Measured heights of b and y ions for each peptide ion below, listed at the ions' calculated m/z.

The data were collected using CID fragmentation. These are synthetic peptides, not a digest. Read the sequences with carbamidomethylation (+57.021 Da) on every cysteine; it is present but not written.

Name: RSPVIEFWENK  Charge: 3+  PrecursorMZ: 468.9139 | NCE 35
147.113, 2 y1
171.100, 2 b3++
244.140, 6 b2
261.156, 12 y2
277.176, 39 b5++
288.642, 9 y4++
341.193, 2 b3
341.698, 100 b6++
362.177, 60 y5++
390.198, 24 y3
415.232, 96 b7++
426.698, 35 y6++
440.262, 87 b4
483.240, 11 y7++
508.272, 42 b8++
553.346, 60 b5
572.793, 21 b9++
576.278, 66 y4
581.301, 1 y9++
629.814, 16 b10++
682.388, 64 b6
723.346, 62 y5
829.457, 10 b7
852.389, 24 y6
965.473, 2 y7
1015.536, 1 b8

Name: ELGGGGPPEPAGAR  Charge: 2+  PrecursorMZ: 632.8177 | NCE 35
243.134, 2 b2
246.156, 2 y2
300.155, 1 b3
303.178, 8 y3
349.185, 1 y7++
357.177, 1 b4
374.215, 2 y4
397.711, 63 y8++
414.198, 2 b5
426.222, 6 y9++
454.733, 8 y10++
471.220, 100 b6
471.267, 100 y5
483.244, 5 y11++
511.754, 33 y12++
568.273, 5 b7
568.296, 5 y13++
600.310, 8 y6
665.325, 1 b8
697.363, 18 y7
794.368, 94 b9
794.416, 94 y8
851.437, 22 y9
891.421, 1 b10
908.458, 9 y10
962.458, 4 b11
965.480, 6 y11
1019.479, 1 b12
1022.501, 10 y12
1090.516, 4 b13
1135.585, 1 y13

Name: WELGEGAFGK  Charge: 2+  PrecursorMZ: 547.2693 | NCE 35
204.134, 4 y2
240.134, 1 y5++
316.129, 43 b2
333.166, 1 y7++
351.203, 6 y3
389.708, 1 y8++
422.240, 2 y4
429.213, 11 b3
479.261, 17 y5
486.235, 1 b4
608.304, 3 y6
615.277, 3 b5
665.325, 34 y7
672.299, 1 b6
743.336, 2 b7
778.409, 100 y8
890.404, 3 b8
907.452, 7 y9
947.426, 1 b9

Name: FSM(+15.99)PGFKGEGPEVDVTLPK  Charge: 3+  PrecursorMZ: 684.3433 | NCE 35
235.108, 1 b2
244.166, 3 y2
279.186, 1 y5++
357.250, 1 y3
382.143, 6 b3
386.234, 1 y7++
406.194, 1 b7++
434.705, 1 b8++
458.297, 1 y4
479.196, 1 b4
499.226, 7 b9++
499.282, 7 y9++
527.737, 3 b10++
527.793, 3 y10++
536.217, 1 b5
557.366, 13 y5
576.263, 2 b11++
592.314, 2 y11++
640.784, 3 b12++
672.393, 11 y6
690.319, 1 b13++
747.832, 1 b14++
758.406, 1 y14++
771.461, 4 y7
786.917, 4 y15++
797.366, 1 b15++
811.381, 1 b7
835.443, 100 y16++
847.890, 1 b16++
868.402, 1 b8
900.504, 2 y8
904.432, 3 b17++
908.961, 7 y17++
952.477, 2 y18++
952.959, 2 b18++
997.445, 3 b9
997.556, 3 y9
1054.466, 4 b10
1054.578, 4 y10
1151.519, 1 b11
1183.620, 1 y11
1240.642, 1 y12
1368.737, 1 y13
1379.630, 1 b13
1494.657, 1 b14

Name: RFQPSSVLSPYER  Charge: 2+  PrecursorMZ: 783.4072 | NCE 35
304.162, 8 y2
304.177, 8 b2
352.180, 1 b6++
432.235, 18 y7++
432.235, 18 b3
458.256, 1 b8++
467.225, 1 y3
501.772, 1 b9++
519.267, 1 y9++
529.288, 5 b4
550.298, 1 b10++
564.278, 25 y4
616.320, 13 b5
631.822, 4 y11++
631.830, 4 b11++
651.310, 14 y5
696.351, 4 b12++
703.352, 10 b6
705.357, 1 y12++
764.394, 12 y6
802.421, 20 b7
863.462, 8 y7
915.505, 45 b8
950.494, 8 y8
1002.537, 100 b9
1037.526, 5 y9
1099.589, 2 b10
1134.579, 56 y10
1262.638, 31 y11
1262.653, 31 b11
1391.695, 79 b12
1409.706, 33 y12